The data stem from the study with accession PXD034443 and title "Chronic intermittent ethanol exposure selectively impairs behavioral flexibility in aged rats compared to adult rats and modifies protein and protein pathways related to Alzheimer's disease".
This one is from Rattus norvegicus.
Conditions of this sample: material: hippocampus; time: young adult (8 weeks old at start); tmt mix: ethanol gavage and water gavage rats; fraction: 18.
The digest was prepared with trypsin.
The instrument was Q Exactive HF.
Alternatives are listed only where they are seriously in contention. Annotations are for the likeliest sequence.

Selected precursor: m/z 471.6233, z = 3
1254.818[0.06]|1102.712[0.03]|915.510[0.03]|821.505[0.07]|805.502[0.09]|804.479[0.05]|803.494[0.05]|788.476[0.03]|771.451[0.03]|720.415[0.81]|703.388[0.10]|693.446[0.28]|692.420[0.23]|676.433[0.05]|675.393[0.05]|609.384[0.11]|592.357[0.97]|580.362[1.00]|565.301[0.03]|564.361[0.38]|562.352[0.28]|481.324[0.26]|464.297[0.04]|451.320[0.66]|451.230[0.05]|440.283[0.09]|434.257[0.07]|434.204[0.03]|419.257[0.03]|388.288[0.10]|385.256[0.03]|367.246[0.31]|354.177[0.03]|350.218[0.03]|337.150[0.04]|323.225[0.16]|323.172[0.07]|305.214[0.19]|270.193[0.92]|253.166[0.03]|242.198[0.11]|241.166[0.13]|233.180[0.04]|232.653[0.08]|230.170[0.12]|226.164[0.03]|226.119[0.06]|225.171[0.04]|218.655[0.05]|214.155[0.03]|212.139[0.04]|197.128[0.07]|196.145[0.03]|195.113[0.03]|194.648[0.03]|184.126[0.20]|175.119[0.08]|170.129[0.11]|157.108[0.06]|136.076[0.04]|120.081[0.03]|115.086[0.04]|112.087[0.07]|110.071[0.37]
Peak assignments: 451.320 y1 +K(+304.21), 226.164 y1^2+, 580.362 y2 +E, 693.446 y3 +I, 821.505 y4 +Q, 270.193 b2 +RL, 367.246 b3 +P, 184.126 b3^2+, 464.297 b4 +P, 232.653 b4^2+, 592.357 b5 +Q, 720.415 b6 +Q, 562.352 y2-H2O, 803.494 y4-H2O, 804.479 y4-NH3, 253.166 b2-NH3, 350.218 b3-NH3, 175.119 b3-H2O^2+, 703.388 b6-NH3, 242.198 a2, 564.361 a5, 692.420 a6, 195.113 PP internal, 226.119 PQ internal, 323.172 PPQ internal, 354.177 PQQ internal, 451.230 PPQQ internal, 112.087 imm R-NH3, 305.214 intact tag
Best candidate: RLPPQQIEK(+304.21)
Confidence: 0.99
Intensity explained: 74% | Precursor neutral mass: 1411.848 Da